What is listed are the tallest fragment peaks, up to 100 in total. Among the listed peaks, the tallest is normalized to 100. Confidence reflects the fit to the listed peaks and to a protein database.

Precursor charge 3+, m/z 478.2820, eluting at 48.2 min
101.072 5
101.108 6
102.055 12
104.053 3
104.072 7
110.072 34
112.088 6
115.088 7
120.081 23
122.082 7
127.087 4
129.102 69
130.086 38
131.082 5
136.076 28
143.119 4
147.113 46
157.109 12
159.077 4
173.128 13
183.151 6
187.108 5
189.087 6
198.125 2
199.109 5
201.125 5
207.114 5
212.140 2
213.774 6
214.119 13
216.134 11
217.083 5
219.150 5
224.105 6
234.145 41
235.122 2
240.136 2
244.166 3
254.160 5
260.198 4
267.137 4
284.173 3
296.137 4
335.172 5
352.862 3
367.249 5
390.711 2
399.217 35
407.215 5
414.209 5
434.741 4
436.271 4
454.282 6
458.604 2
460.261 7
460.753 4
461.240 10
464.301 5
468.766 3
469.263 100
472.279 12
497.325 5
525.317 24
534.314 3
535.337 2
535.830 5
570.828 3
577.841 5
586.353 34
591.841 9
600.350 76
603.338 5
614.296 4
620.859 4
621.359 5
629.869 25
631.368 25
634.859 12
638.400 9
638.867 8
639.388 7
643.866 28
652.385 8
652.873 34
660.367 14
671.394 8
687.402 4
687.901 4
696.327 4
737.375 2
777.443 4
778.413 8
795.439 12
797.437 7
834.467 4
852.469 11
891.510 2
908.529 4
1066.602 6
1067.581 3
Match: RPLSALYRLESK (almost certain, 99%)
PTMs: none | Molecular formula: C64H109N19O18 | Calculated mass: 1431.8198 Da | Backbone bonds with an ion: 9 of 11 | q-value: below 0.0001 | Species: Mus musculus | Residues the ladder does not order: Y7-L9
Peak annotations: K immonium = 101.11, E immonium = 102.06, R-NH3 immonium = 112.09, y1-H2O = 129.10, y1-NH3 = 130.09, Y immonium = 136.08, y1 = 147.11, y2-H2O = 216.13, y2 = 234.15, b2 = 254.16, b3 = 367.25, b4-H2O = 436.27, b4 = 454.28, parent-H2O^3 = 472.28, a5 = 497.33, b5 = 525.32, b9^2 = 535.83, b10-NH3^2 = 591.84, b10^2 = 600.35, y11-H2O^2 = 629.87, b11-H2O^2 = 634.86, b6 = 638.40, y11^2 = 638.87, b11^2 = 643.87, y6-NH3 = 778.41, y6 = 795.44, y7-NH3 = 891.51, y7 = 908.53, y9 = 1066.60

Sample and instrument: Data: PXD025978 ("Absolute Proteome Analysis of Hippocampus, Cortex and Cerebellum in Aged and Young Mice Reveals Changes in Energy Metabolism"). The sample material stems from Mus musculus. Experimental condition: strain: C57BL/10J; extract: SDS lysate, MED FASP LysC and trypsin digest. The proteins were cleaved with trypsin. The spectra come from Q Exactive HF, and fragmentation was by HCD.